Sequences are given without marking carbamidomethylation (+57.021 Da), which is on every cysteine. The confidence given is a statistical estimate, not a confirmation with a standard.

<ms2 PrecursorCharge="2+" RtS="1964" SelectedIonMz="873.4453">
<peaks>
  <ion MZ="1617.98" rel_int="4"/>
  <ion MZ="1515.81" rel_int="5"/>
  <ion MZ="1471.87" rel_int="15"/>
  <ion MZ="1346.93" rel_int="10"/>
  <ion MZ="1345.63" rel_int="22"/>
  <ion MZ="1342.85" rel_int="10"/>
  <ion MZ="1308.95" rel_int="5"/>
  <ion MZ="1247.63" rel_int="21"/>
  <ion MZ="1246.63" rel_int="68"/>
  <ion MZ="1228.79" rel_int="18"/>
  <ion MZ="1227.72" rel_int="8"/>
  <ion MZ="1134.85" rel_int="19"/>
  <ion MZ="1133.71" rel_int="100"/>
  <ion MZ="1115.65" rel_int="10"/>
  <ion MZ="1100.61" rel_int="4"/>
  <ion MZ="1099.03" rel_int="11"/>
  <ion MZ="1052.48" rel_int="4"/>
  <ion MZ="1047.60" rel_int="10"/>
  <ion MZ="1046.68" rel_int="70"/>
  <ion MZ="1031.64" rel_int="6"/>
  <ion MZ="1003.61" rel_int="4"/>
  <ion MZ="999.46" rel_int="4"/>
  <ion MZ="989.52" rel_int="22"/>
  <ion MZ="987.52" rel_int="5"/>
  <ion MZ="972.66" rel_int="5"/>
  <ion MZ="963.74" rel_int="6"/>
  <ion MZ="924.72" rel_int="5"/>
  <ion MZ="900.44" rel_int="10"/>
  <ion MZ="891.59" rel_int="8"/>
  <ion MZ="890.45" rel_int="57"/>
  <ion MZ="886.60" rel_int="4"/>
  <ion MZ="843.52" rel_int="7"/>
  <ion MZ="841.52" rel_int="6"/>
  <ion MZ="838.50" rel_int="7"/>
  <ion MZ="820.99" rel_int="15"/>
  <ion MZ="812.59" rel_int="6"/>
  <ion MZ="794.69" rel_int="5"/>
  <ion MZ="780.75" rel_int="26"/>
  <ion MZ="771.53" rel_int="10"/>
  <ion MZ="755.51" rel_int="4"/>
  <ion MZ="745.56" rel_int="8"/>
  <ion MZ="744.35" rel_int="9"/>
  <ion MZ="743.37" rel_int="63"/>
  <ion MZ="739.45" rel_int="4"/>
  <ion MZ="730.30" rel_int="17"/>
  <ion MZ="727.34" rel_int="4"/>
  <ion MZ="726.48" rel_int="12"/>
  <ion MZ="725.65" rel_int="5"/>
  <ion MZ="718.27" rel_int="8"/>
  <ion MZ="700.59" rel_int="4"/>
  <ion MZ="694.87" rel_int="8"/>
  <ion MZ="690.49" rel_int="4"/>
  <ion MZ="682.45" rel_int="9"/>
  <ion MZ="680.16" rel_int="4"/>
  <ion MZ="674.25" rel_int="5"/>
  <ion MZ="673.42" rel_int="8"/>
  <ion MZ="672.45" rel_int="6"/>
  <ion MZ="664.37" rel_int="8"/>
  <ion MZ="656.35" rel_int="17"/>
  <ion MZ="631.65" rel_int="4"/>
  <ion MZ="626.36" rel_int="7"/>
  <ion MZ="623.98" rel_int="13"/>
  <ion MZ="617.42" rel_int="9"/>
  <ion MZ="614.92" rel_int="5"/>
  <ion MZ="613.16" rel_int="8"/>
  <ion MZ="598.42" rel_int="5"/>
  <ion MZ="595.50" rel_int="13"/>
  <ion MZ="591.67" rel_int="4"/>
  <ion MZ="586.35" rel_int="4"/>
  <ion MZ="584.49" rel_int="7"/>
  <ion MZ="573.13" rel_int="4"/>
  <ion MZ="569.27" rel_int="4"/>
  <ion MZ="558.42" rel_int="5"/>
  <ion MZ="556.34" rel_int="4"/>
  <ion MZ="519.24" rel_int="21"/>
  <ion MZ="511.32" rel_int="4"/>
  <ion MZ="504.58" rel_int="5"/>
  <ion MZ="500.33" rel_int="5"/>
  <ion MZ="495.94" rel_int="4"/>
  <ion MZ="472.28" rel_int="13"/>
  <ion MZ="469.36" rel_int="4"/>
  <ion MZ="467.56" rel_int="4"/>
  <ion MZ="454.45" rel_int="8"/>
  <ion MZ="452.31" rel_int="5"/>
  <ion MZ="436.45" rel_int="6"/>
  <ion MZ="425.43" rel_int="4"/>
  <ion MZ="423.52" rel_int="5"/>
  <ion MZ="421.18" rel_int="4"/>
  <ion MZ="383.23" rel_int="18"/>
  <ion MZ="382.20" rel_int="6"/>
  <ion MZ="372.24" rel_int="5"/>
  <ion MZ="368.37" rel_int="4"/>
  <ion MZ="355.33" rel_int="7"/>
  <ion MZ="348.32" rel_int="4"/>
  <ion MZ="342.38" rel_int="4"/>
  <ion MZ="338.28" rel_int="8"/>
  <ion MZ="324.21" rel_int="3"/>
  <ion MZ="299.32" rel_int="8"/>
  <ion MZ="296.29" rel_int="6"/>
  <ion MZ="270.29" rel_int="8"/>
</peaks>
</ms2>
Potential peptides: {"GETIVLSGVFSHDEQK": "firm"}
Modified residues: none
Elemental formula: C76H120N20O27
Calculated monoisotopic mass: 1744.8632 Da
Error: +7.4 ppm
Intensity explained: 63%
Backbone bonds with an ion: 12 of 15
From protein: Protein transporter, outer bacterial membrane secretin (Secretin) family (MXAN_3106, Q1D7R4)
Protein positions: 397-412
Cleavage: one end was not made by the enzyme
Matched peaks: {"270.29": "b3-H2O", "383.23": "b4-H2O", "472.28": "a5", "500.33": "b5", "519.24": "y4", "595.50": "b6-H2O", "623.98": "y11(2+)", "656.35": "y5", "672.45": "a7", "673.42": "y12(2+)", "682.45": "b7-H2O", "739.45": "b8-H2O", "743.37": "y6", "744.35": "y6 13C", "771.53": "y14-H2O(2+)", "780.75": "y14(2+)", "838.50": "b9-H2O", "890.45": "y7", "891.59": "y7 13C", "989.52": "y8", "1003.61": "b10", "1046.68": "y9", "1047.60": "y9 13C", "1115.65": "y10-H2O", "1133.71": "y10", "1134.85": "y10 13C", "1227.72": "b12", "1246.63": "y11", "1247.63": "y11 13C", "1342.85": "b13", "1345.63": "y12", "1471.87": "b14"}

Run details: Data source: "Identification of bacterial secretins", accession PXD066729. Conditions of this sample: organism: Myxococcus xanthus; strain: DK1622; material: cell envelope. Proteolysis: trypsin. Instrument: LTQ Orbitrap Elite (fragmentation by CID). Fragment masses are of low resolution, good to about 0.5 m/z.